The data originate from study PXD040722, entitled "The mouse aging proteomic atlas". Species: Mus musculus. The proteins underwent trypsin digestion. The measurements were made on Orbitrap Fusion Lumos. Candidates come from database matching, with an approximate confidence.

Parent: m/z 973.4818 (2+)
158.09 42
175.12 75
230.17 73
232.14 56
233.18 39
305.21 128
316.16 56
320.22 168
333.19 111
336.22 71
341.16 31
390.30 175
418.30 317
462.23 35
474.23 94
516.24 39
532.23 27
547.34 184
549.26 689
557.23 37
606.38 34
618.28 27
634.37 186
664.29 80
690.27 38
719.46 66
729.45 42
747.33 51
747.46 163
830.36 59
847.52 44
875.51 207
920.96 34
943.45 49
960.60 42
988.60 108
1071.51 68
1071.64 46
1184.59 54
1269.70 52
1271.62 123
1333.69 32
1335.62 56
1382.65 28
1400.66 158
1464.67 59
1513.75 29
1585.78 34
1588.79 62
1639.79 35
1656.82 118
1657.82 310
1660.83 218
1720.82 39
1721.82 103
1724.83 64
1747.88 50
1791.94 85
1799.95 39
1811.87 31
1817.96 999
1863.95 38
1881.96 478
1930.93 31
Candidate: (tmtpro)-IESIQLM(ox)M(ox)DSETGR 0.99
Modified residues: a TMTpro tag on the N-terminus, oxidation on M7 and oxidation on M8; Elemental formula: C73[13C]7H137N19[15N]2O30S2; Theoretical neutral mass: 1944.9457 Da; Mass error: +1.7 ppm; Bond coverage: 12 of 13; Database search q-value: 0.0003; Species: Mus musculus
Fragment assignments: y1 = 175.12, y2 = 232.14, y3 = 333.19, y4 = 462.23, y5 = 549.26, y6 = 664.29, b1 = 418.30, b2 = 547.34, b3 = 634.37, b4 = 747.46, b5 = 875.51, b6 = 988.60, y1-NH3 = 158.09, y3-NH3 = 316.16, y5-NH3 = 532.23, y7-CH4SO = 747.33, y12-CH4SO = 1335.62, y13-CH4SO = 1464.67, b4-H2O = 729.45, b7-CH4SO = 1071.64, b9-CH4SO = 1333.69, a1 = 390.30, a3 = 606.38, a4 = 719.46, a5 = 847.52, a6 = 960.60, intact tag = 305.21